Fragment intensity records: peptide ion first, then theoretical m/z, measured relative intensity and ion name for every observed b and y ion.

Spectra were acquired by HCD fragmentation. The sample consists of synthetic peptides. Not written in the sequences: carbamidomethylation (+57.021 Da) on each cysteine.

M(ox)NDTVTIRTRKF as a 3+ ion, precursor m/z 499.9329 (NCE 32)
1. 166.086 → 4 <y1>
2. 262.086 → 7 <b2>
3. 294.181 → 4 <y2>
4. 377.113 → 3 <b3>
5. 410.761 → 3 <y6++>
6. 461.285 → 45 <y7++>
7. 510.819 → 59 <y8++>
8. 551.330 → 4 <y4>
9. 561.343 → 100 <y9++>
10. 618.857 → 95 <y10++>
11. 675.878 → 74 <y11++>

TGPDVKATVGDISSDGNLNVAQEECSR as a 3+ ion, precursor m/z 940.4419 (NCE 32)
1. 159.076 → 2 <b2>
2. 175.119 → 9 <y1>
3. 256.129 → 2 <b3>
4. 262.151 → 5 <y2>
5. 371.156 → 9 <b4>
6. 422.182 → 16 <y3>
7. 470.225 → 13 <b5>
8. 521.264 → 9 <b11++>
9. 551.224 → 21 <y4>
10. 598.320 → 3 <b6>
11. 669.357 → 9 <b7>
12. 680.267 → 26 <y5>
13. 770.404 → 9 <b8>
14. 807.884 → 3 <b17++>
15. 808.325 → 31 <y6>
16. 864.426 → 10 <b18++>
17. 869.473 → 12 <b9>
18. 879.362 → 100 <y7>
19. 926.494 → 4 <b10>
20. 970.982 → 3 <b20++>
21. 978.431 → 28 <y8>
22. 1041.521 → 28 <b11>
23. 1092.474 → 52 <y9>
24. 1154.605 → 12 <b12>
25. 1205.558 → 14 <y10>
26. 1241.637 → 4 <b13>
27. 1319.601 → 4 <y11>
28. 1376.622 → 7 <y12>
29. 1578.681 → 4 <y14>
30. 1665.713 → 3 <y15>

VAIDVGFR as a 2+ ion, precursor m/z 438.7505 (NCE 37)
1. 171.113 → 26 <b2>
2. 175.119 → 21 <y1>
3. 297.156 → 1 <y5++>
4. 322.187 → 3 <y2>
5. 379.209 → 18 <y3>
6. 399.224 → 1 <b4>
7. 478.277 → 100 <y4>
8. 593.304 → 57 <y5>
9. 706.388 → 31 <y6>
10. 777.425 → 30 <y7>

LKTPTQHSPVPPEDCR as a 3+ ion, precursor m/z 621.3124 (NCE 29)
1. 175.119 → 18 <y1>
2. 242.186 → 29 <b2>
3. 335.150 → 34 <y2>
4. 343.234 → 10 <b3>
5. 387.166 → 99 <y6++>
6. 447.246 → 11 <b8++>
7. 450.177 → 12 <y3>
8. 528.743 → 10 <y9++>
9. 545.306 → 21 <b10++>
10. 661.301 → 32 <y11++>
11. 676.272 → 31 <y5>
12. 760.352 → 32 <y13++>
13. 773.325 → 100 <y6>
14. 810.875 → 50 <y14++>
15. 969.446 → 44 <y8>
16. 1089.605 → 20 <b10>

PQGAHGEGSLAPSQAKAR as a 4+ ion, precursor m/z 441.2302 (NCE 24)
1. 175.119 → 2 <y1>
2. 187.629 → 1 <y3++>
3. 223.148 → 7 <y4++>
4. 226.119 → 16 <b2>
5. 246.122 → 28 <b5++>
6. 246.156 → 8 <y2>
7. 274.632 → 17 <b6++>
8. 283.140 → 2 <b3>
9. 287.177 → 3 <y5++>
10. 314.522 → 1 <y9+++>
11. 330.693 → 2 <y6++>
12. 339.154 → 36 <b7++>
13. 354.177 → 6 <b4>
14. 367.664 → 9 <b8++>
15. 374.251 → 15 <y3>
16. 379.219 → 100 <y7++>
17. 411.180 → 22 <b9++>
18. 414.738 → 30 <y8++>
19. 445.288 → 38 <y4>
20. 467.723 → 37 <b10++>
21. 470.248 → 9 <y14+++>
22. 471.280 → 14 <y9++>
23. 491.236 → 10 <b5>
24. 493.927 → 1 <y15+++>
25. 503.241 → 56 <b11++>
26. 512.934 → 55 <y16+++>
27. 514.796 → 9 <y10++>
28. 543.307 → 41 <y11++>
29. 551.767 → 2 <b12++>
30. 555.620 → 26 <y17+++>
31. 573.347 → 18 <y5>
32. 595.283 → 4 <b13++>
33. 607.828 → 7 <y12++>
34. 636.339 → 21 <y13++>
35. 660.379 → 20 <y6>
36. 677.300 → 2 <b7>
37. 757.432 → 40 <y7>
38. 821.354 → 6 <b9>
39. 828.469 → 4 <y8>
40. 934.438 → 4 <b10>
41. 1005.475 → 5 <b11>

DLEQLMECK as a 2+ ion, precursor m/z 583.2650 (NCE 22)
1. 147.113 → 43 <y1>
2. 229.118 → 94 <b2>
3. 307.143 → 35 <y2>
4. 340.659 → 2 <y5++>
5. 358.161 → 45 <b3>
6. 404.688 → 5 <y6++>
7. 436.186 → 54 <y3>
8. 469.210 → 41 <y7++>
9. 486.219 → 29 <b4>
10. 525.752 → 7 <y8++>
11. 567.227 → 100 <y4>
12. 599.304 → 40 <b5>
13. 680.311 → 71 <y5>
14. 730.344 → 20 <b6>
15. 808.369 → 75 <y6>
16. 859.387 → 8 <b7>
17. 937.412 → 90 <y7>
18. 1019.417 → 4 <b8>

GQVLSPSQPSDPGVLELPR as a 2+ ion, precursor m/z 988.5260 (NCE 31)
1. 175.119 → 2 <y1>
2. 186.087 → 30 <b2>
3. 272.172 → 9 <y2>
4. 285.156 → 28 <b3>
5. 385.256 → 7 <y3>
6. 398.240 → 3 <b4>
7. 485.272 → 8 <b5>
8. 514.298 → 4 <y4>
9. 590.322 → 4 <y11++>
10. 627.382 → 9 <y5>
11. 654.351 → 1 <y12++>
12. 669.357 → 1 <b7>
13. 726.451 → 1 <y6>
14. 746.394 → 11 <y14++>
15. 783.472 → 1 <y7>
16. 789.910 → 3 <y15++>
17. 797.415 → 3 <b8>
18. 880.525 → 100 <y8>
19. 995.552 → 3 <y9>
20. 1082.584 → 3 <y10>
21. 1179.637 → 56 <y11>
22. 1307.695 → 3 <y12>
23. 1394.727 → 5 <y13>
24. 1491.780 → 42 <y14>
25. 1578.812 → 13 <y15>
26. 1691.896 → 3 <y16>
27. 1790.965 → 1 <y17>

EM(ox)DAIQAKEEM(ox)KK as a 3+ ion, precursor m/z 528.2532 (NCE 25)
1. 147.113 → 3 <y1>
2. 211.625 → 1 <y3++>
3. 275.208 → 1 <y2>
4. 276.147 → 1 <y4++>
5. 277.085 → 4 <b2>
6. 340.668 → 1 <y5++>
7. 392.112 → 1 <b3>
8. 404.715 → 4 <y6++>
9. 422.243 → 1 <y3>
10. 440.234 → 13 <y7++>
11. 452.216 → 1 <b8++>
12. 463.149 → 1 <b4>
13. 504.263 → 49 <y8++>
14. 516.737 → 1 <b9++>
15. 551.286 → 1 <y4>
16. 560.805 → 51 <y9++>
17. 576.233 → 1 <b5>
18. 596.324 → 29 <y10++>
19. 653.837 → 100 <y11++>
20. 680.328 → 3 <y5>
21. 704.292 → 1 <b6>
22. 718.823 → 1 <b12++>
23. 727.355 → 3 <y12++>
24. 775.329 → 1 <b7>
25. 808.423 → 1 <y6>
26. 879.460 → 1 <y7>
27. 1007.519 → 1 <y8>
28. 1032.467 → 1 <b9>